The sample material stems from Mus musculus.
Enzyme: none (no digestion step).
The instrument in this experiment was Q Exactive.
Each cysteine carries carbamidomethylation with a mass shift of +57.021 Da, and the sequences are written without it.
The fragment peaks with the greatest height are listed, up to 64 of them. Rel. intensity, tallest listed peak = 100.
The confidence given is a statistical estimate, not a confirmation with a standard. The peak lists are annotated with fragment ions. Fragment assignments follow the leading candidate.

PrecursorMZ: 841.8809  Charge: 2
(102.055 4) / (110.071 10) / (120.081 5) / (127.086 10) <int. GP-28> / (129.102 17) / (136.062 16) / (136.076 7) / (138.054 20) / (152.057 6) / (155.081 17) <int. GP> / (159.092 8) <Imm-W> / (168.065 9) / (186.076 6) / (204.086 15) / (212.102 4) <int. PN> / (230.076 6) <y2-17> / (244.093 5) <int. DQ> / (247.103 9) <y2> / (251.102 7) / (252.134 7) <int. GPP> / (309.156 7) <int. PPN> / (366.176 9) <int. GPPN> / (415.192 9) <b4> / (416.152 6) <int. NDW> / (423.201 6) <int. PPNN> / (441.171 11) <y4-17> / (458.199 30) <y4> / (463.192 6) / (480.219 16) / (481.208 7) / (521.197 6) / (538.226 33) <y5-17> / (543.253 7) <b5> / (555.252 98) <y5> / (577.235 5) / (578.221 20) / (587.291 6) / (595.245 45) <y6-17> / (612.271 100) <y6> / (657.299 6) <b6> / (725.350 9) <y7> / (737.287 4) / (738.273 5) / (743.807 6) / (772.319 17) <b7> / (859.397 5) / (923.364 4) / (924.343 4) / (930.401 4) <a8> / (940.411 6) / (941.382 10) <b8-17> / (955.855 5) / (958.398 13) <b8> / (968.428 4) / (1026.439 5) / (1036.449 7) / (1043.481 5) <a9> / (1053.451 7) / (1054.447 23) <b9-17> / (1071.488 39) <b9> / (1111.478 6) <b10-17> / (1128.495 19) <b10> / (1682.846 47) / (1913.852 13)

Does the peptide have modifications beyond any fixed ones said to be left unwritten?
None to report.

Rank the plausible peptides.
NGKDQNDWIGPPNNN (0.99)

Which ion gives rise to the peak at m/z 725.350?
That peak, m/z 725.350, is y7: the last 7 residues (IGPPNNN), charge 1+.

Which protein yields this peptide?
Pancreatic alpha-amylase 2a5 (Amy2a5, P00688), residues 362 to 376 (shared; other genes: 3).

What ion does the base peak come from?
You are looking at y6 at m/z 612.271, which corresponds to the last 6 residues (GPPNNN), charge 1+.